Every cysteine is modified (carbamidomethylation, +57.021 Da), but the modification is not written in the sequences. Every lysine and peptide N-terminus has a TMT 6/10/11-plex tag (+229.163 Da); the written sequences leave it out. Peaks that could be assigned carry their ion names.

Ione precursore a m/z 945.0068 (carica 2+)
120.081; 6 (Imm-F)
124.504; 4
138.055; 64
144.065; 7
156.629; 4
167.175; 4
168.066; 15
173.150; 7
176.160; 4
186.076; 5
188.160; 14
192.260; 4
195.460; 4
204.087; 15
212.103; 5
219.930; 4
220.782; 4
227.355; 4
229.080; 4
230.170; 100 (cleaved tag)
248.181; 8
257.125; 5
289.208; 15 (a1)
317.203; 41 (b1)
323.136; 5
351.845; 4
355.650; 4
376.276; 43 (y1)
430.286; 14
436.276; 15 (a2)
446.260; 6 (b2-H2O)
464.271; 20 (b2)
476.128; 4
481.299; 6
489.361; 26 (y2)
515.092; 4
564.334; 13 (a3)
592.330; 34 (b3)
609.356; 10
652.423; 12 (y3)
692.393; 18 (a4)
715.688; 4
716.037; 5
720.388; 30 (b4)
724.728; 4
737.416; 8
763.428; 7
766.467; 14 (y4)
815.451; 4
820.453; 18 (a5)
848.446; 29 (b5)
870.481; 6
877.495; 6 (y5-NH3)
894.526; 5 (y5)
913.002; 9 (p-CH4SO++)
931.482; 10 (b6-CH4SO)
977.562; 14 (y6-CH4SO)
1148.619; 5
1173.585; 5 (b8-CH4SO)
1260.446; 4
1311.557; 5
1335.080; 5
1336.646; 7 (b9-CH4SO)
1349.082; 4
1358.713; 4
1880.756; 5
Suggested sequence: SFQQQM[+15.9949]QNYLK
Confidence: 0.99
Modified residues: oxidation on M6
Mass error: +3.8 ppm
Matched intensity: 62%
Backbone bonds with an ion: 10 of 10
Species: Mus musculus
Precursor neutral mass: 1887.999 Da

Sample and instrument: The sample was obtained from Mus musculus. The sample: material: spinal cord, Triton X-100 insoluble fraction; extract: 0.5% Triton X-100 insoluble fraction. The peptides result from digestion with trypsin. Note that the instrument was Orbitrap Fusion Lumos.